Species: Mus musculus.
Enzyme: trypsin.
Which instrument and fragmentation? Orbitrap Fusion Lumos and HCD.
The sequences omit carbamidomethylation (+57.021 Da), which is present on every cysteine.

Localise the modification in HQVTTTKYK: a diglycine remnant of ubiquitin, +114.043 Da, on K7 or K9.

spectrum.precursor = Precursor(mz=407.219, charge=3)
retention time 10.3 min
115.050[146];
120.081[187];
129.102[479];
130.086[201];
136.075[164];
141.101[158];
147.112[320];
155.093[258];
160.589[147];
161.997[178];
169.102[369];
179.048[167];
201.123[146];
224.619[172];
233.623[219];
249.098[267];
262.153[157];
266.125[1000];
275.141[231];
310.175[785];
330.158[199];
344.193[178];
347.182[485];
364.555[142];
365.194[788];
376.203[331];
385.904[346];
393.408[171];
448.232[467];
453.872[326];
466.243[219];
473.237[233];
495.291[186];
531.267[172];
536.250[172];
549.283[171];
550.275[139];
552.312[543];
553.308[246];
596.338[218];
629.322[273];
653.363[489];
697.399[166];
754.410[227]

Checked against y1 at 147.112 and y2 at 310.175: K7 fits, no fit for K9. The modification is located at K7, i.e. HQVTTTK[+114.0429]YK.

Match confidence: near certain
Peak labels:
  129.102 y1-H2O
  130.086 y1-NH3
  136.075 imm. Y
  147.112 y1
  201.123 int. VT
  224.619 b4-H2O++
  233.623 b4++
  249.098 b2-NH3
  266.125 b2
  275.141 b5-H2O++
  310.175 y2
  344.193 int. TK[+114.0429]
  347.182 b3-H2O
  365.194 b3
  448.232 b4-H2O
  466.243 b4
  549.283 b5-H2O
  552.312 y3
  653.363 y4
  754.410 y5